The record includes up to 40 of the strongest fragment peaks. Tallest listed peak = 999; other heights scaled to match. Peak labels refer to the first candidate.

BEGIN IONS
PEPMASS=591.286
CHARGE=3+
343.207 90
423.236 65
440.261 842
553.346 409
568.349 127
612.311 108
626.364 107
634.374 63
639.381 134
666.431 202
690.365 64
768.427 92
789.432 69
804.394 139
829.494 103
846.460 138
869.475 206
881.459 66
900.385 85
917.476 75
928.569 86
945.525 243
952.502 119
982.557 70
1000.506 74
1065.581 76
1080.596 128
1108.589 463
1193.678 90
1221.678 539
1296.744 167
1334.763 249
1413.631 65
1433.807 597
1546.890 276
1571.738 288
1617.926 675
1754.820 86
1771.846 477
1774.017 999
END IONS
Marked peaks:
612.311	y5
1571.738	y13
900.385	b8
1771.846	prec
Candidate peptides:
* SLNGHEFDFIHDVNK (prob. 0.45)

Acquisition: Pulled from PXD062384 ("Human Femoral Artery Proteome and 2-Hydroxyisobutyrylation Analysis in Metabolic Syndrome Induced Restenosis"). This sample is of Homo sapiens origin. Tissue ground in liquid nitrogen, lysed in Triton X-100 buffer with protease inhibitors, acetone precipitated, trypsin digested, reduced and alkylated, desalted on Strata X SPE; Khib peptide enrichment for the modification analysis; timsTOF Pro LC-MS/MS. Protease for the digest: trypsin. The mass spectrometer was timsTOF Pro. Fragment m/z values are singly charged equivalents where a charge could be assigned, and as recorded otherwise.